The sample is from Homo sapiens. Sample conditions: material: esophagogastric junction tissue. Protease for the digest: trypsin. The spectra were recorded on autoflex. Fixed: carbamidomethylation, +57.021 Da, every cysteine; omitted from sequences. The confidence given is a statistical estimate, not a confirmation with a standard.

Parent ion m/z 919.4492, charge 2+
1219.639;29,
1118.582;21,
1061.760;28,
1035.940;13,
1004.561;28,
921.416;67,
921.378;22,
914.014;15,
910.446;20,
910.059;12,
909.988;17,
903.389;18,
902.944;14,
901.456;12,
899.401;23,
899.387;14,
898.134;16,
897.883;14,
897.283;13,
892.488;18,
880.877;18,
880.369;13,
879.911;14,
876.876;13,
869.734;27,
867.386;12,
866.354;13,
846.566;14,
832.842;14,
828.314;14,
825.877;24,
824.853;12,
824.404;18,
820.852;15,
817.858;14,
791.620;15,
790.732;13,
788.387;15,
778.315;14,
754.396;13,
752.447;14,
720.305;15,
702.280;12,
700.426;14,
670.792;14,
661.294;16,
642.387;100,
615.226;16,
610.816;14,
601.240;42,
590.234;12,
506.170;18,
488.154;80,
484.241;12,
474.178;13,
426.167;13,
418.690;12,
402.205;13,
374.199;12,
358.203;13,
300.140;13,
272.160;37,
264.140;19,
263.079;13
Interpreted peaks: b4-H2O 488.154, b4 506.170, b5-H2O 601.240, y6 642.387, b6-H2O 702.280, b6 720.305, y7-H2O 752.447, prec-H2O++ 910.446, b8 921.378, y9 1004.561, y10 1118.582, y11 1219.639
Top candidate: CFN[-17.0265]TLTNSFQPSLLGR
Confidence: weak, 40%
Competing matches: none
Neutral mass: 1836.884 Da